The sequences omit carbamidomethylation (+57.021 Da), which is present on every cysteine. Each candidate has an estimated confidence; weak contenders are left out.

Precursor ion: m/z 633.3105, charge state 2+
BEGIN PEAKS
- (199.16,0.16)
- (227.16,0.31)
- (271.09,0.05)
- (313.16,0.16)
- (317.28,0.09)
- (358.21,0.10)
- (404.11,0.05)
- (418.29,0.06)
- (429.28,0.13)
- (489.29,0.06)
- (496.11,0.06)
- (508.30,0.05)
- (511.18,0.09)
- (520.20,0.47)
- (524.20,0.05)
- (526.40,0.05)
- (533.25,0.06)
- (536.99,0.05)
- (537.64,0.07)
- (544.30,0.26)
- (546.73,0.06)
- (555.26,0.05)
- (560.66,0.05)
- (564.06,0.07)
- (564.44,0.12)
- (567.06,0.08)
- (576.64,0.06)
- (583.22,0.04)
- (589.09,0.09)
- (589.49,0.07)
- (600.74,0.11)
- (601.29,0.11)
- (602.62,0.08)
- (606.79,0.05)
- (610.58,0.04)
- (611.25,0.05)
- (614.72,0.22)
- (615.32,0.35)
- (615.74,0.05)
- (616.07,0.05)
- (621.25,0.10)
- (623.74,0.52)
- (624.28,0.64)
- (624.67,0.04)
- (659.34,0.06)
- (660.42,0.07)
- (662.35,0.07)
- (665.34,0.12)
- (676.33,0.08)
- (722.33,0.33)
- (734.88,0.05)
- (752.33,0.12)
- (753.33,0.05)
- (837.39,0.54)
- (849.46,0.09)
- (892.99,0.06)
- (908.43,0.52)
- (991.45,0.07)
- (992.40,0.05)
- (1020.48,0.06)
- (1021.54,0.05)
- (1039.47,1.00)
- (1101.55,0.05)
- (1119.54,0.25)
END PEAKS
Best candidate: ILMADGTCSAVK (secure, 99%)
Mods: only the fixed ones
Backbone bonds with an ion: 9 of 11
From protein: GTP cyclohydrolase II (AB1Y20_001569, A0AB34K846)
Position in protein: 569-580
Observed mass: 1264.606 Da
Order not shown by the fragments: C8-S9
Peak labels:
a2: 199.16
b2: 227.16
y3: 317.28
b3: 358.21
b4: 429.28
y10++: 520.20
b5-H2O: 526.40
b5: 544.30
y5: 564.44
b6-H2O: 583.22
b6: 601.29
precursor-H2O++: 624.28
y6: 665.34
y7: 722.33
y8: 837.39
y9: 908.43
b10: 1020.48
y10: 1039.47
b11-H2O: 1101.55
b11: 1119.54

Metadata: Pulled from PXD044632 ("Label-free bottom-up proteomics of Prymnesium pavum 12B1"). The sample comes from Prymnesium parvum. Sample details: strain: 12B1; material: lyophilized cell pellet; extract: tryptic peptides (urea/SDS lysate). Proteins were proteolysed with trypsin. Acquisition: CID on Orbitrap Fusion. Low-resolution MS/MS; allow 0.5 m/z on fragment masses.